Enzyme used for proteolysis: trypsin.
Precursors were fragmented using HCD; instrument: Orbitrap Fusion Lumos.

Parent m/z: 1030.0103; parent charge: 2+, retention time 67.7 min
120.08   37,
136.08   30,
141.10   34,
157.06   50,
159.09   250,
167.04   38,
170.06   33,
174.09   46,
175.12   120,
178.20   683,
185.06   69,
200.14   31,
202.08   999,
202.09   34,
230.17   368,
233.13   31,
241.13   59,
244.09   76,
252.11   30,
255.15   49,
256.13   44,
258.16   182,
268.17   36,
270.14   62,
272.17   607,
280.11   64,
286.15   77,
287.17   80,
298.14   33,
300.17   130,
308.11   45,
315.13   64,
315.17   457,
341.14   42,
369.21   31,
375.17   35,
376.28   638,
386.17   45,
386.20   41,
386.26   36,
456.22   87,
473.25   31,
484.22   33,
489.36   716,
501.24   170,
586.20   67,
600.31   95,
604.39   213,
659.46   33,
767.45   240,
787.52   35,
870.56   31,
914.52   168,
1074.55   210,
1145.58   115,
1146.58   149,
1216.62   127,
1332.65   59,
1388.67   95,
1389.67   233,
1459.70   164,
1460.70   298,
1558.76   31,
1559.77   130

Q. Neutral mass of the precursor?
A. 2058.006 Da, i.e. (m/z − 1.00728) × 2.

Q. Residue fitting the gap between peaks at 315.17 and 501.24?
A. Gap 186.07: tryptophan (W), residue mass 186.08.

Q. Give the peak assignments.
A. [(376.28, "y1"), (489.36, "y2"), (604.39, "y3"), (767.45, "y4"), (914.52, "y5"), (1074.55, "y6"), (1145.58, "y7"), (1216.62, "y8"), (1388.67, "y10"), (1459.70, "y11"), (1558.76, "y12"), (202.08, "b2"), (315.17, "b3"), (501.24, "b4"), (600.31, "b5"), (185.06, "b2-NH3"), (298.14, "b3-NH3"), (484.22, "b4-NH3"), (174.09, "a2"), (287.17, "a3"), (473.25, "a4"), (244.09, "int AGD"), (258.16, "int WV-CO"), (280.11, "int C[+57.0215]F-CO"), (286.15, "int WV"), (300.17, "int IW"), (308.11, "int C[+57.0215]F"), (315.13, "int AGDA"), (586.20, "int C[+57.0215]FYD"), (120.08, "imm. F"), (136.08, "imm. Y"), (159.09, "imm. W"), (230.17, "tag ion"), (1146.58, "y7 M+1")]

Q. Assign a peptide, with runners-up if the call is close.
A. SNIWVAGDAAC[+57.0215]FYDIK[+229.1629]
Probability: 99%

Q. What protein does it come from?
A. Apoptosis-inducing factor 1, mitochondrial (Aifm1, Q9Z0X1), residues 430 to 445; the same sequence is also encoded elsewhere (other genes: 1).